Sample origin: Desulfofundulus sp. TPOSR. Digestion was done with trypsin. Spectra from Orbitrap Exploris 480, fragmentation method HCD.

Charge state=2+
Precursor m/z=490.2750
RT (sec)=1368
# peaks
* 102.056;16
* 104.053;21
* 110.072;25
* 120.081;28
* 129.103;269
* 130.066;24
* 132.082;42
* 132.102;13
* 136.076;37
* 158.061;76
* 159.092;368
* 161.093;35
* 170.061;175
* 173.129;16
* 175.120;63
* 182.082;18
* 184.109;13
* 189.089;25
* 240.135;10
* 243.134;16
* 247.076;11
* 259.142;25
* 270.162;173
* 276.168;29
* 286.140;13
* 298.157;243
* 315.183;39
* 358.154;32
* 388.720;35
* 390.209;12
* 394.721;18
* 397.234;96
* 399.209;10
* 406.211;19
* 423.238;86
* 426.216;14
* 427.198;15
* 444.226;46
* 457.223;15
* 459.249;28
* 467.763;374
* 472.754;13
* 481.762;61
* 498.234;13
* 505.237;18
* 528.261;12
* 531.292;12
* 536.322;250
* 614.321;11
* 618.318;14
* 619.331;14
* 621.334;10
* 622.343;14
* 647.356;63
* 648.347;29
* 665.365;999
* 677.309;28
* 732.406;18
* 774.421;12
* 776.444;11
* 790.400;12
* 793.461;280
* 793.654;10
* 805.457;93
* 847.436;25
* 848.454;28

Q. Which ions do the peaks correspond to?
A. {"102.056": "Imm-E", "120.081": "Imm-F", "159.092": "Imm-W", "175.120": "y1", "243.134": "internal EL", "259.142": "y2-NH3", "276.168": "y2", "298.157": "b2-NH3", "315.183": "b2", "388.720": "y6-NH3^2+", "397.234": "y6^2+", "406.211": "y3-NH3", "423.238": "y3", "426.216": "b3-H2O", "427.198": "b3-NH3", "444.226": "b3", "481.762": "prec-NH3^2+", "536.322": "y4", "647.356": "y5-H2O", "665.365": "y5", "793.461": "y6"}

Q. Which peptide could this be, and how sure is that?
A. WKELFTR - 0.99

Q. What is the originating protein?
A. 4Fe-4S dicluster domain-containing protein (GFC01_07885, A0A6N7IQ87, Desulfofundulus thermobenzoicus), residues 14 to 20; it is shared, with other genes numbering 1.